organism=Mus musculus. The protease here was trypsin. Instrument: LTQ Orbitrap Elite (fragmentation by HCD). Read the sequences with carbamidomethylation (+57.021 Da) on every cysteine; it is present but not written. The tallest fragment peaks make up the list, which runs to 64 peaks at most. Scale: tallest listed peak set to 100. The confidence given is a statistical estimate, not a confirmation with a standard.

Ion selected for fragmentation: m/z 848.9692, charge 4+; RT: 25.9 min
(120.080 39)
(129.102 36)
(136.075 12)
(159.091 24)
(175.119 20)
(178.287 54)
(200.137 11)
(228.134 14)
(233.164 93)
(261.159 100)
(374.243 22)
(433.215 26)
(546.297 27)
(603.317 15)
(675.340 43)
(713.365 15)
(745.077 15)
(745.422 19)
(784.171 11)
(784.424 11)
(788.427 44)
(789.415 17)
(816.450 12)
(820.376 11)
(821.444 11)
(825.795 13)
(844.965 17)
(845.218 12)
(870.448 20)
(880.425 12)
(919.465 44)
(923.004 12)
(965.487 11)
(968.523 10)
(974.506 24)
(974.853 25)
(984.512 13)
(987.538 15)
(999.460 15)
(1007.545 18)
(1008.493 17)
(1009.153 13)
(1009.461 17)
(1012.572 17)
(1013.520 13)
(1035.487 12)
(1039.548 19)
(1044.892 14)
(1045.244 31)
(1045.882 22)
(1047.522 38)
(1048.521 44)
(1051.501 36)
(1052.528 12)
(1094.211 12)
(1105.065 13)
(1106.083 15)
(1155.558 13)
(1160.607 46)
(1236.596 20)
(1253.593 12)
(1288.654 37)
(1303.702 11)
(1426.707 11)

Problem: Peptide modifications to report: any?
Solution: Nope.

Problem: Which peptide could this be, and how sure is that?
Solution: LFLVNNKINKIENISNLHQLQMLELGSNR - 0.99

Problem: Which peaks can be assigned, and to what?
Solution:
* 261.16 = b2
* 233.16 = a2
* 1160.61 = y10
* 1048.52 = y18^2+
* 919.47 = y8
* 788.43 = y7
* 675.34 = y6
* 120.08 = immonium F
* 1047.52 = y9
* 1288.65 = y11
* 546.30 = y5
* 433.22 = y4
* 374.24 = b3
* 175.12 = y1
* 870.45 = y15^2+
* 745.08 = b19^3+
* 987.54 = b25^3+
* 713.37 = y12^2+
* 228.13 = int. IN
* 1044.89 = y27^3+
* 1105.07 = y19^2+
* 200.14 = int. IN-CO